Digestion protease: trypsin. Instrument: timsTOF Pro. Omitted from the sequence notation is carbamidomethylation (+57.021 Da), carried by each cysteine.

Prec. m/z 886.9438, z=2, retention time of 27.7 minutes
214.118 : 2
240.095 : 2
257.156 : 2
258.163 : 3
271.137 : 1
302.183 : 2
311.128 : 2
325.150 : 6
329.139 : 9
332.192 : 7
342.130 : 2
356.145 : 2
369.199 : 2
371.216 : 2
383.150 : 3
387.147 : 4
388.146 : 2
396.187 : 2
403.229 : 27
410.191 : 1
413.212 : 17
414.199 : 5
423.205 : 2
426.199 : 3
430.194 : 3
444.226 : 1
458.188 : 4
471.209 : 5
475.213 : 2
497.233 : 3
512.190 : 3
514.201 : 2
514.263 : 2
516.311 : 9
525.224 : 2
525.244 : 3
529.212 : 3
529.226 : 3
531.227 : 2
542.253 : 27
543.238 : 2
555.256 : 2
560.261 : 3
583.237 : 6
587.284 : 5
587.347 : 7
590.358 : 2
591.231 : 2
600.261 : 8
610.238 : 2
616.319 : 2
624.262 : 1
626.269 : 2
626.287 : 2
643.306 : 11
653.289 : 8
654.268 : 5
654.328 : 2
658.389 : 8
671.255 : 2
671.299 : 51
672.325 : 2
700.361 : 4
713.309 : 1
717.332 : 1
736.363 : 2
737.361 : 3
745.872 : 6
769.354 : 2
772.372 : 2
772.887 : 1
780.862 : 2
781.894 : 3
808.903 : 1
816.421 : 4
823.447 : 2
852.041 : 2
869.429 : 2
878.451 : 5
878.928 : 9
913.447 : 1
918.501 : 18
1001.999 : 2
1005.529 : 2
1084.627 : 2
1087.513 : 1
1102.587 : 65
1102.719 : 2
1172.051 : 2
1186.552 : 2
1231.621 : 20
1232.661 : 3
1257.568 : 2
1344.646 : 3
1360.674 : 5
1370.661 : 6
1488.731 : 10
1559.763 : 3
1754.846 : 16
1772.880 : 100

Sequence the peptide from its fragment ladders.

The neutral mass is 1771.873 Da for the 2+ precursor at m/z 886.9438.

From a start of water plus a proton (19.018), the y ions read from the C-terminal end:
y ion 332.192: +313.174 = a gap (residues unknown)
y ion 403.229: +71.037 = A
y ion 516.311: +113.082 = L/I
y ion 587.347: +71.036 = A
y ion 658.389: +71.042 = A
y ion 918.501: +260.112 = possibly L/I + M(+15.99), or P + Y (order not shown)
y ion 1005.529: +87.028 = S
y ion 1102.587: +97.058 = P
y ion 1231.621: +129.034 = E
y ion 1360.674: +129.053 = E
y ion 1488.731: +128.057 = Q
y ion 1559.763: +71.032 = A
Final y -> MH+: 213.12 = possibly G + R, or N + V (order not shown)

b series, read from the N-terminus, starting from a proton (1.007):
b ion 214.118: +213.111 = possibly G + R, or N + V (order not shown)
b ion 413.212: +199.094 = possibly A + Q (order not shown)
b ion 542.253: +129.041 = E
b ion 671.299: +129.046 = E
b ion 1186.552: +515.253 = a gap (residues unknown)
b ion 1370.661: +184.109 = possibly A + L/I (order not shown)

These steps get as far as <213.111>AQEEPS<260.112>AALA<313.174>, leaving the gaps open. Mass does not tell L from I, so L stands for either.

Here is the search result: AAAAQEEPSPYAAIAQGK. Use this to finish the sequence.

AAA weighs 213.111, for the gap of 213.111.
PY weighs 260.116, for the gap of 260.112.
QGK weighs 313.175, for the gap of 313.174.
Peptide mass: 1771.874 Da (calculated).

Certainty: almost certain
Interpreted peaks: 332.192 = y_3, 403.229 = y_4, 516.311 = y_5, 587.347 = y_6, 658.389 = y_7, 918.501 = y_9, 1005.529 = y_10, 1102.587 = y_11, 1231.621 = y_12, 616.319 = y_12^2, 1360.674 = y_13, 1488.731 = y_14, 1559.763 = y_15, 214.118 = b_3, 413.212 = b_5, 542.253 = b_6, 671.299 = b_7, 1186.552 = b_12, 1257.568 = b_13, 1370.661 = b_14, 672.325 = y_13-17^2, 736.363 = y_14-17^2, 396.187 = b_5-17, 525.224 = b_6-17, 653.289 = b_7-18, 654.268 = b_7-17, 514.263 = a_6, 643.306 = a_7, 1772.880 = precursor, 271.137 = internal-AAQ, 356.145 = internal-EEP, 387.147 = internal-QEE, 458.188 = internal-AQEE, 587.284 = internal-PSPYAA